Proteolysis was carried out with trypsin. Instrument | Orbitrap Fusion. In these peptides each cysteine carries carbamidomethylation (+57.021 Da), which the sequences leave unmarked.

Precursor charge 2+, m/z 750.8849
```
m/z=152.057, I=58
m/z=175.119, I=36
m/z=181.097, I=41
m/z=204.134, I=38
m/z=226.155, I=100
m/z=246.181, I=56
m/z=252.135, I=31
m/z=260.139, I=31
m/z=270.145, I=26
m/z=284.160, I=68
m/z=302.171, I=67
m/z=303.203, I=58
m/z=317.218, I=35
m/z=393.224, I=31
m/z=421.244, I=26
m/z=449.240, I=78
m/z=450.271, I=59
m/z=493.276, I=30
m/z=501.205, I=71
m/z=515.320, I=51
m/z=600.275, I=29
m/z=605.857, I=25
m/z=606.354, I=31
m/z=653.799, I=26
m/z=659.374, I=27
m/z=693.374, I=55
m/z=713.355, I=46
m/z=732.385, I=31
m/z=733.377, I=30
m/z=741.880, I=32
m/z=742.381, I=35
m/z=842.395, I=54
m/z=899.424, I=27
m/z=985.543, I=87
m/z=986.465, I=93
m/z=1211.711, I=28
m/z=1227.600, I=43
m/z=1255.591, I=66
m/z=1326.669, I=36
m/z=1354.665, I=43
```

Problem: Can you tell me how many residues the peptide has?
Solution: It has 15 residues.

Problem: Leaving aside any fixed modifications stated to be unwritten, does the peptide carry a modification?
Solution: No modification to report.

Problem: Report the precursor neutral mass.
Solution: In daltons, 1499.755, from (m/z − 1.00728) × 2.

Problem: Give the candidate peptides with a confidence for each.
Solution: DRGGDVIEGSPTAVK (99%)

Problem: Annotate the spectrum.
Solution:
| m/z | ion |
|---|---|
| 246.181 | y2 |
| 252.135 | internal PTA-H2O |
| 270.145 | internal PTA |
| 317.218 | y3 |
| 501.205 | b5 |
| 515.320 | y5 |
| 600.275 | b6 |
| 659.374 | y7 |
| 693.374 | y14++ |
| 713.355 | b7 |
| 741.880 | precursor-H2O++ |
| 742.381 | precursor-NH3++ |
| 842.395 | b8 |
| 899.424 | b9 |
| 986.465 | b10 |
| 1227.600 | a13 |
| 1255.591 | b13 |
| 1326.669 | a14 |
| 1354.665 | b14 |

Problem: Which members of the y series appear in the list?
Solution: y2, y3, y5, y7 and y14.

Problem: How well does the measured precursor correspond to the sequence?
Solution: The error is -1.8 ppm relative to the theoretical m/z of 750.8863.

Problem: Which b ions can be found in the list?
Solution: b5, b6, b7, b8, b9, b10, b13 and b14.

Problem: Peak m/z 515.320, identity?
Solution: m/z 515.320 is due to y5, that is, the last 5 residues (PTAVK), charge 1+.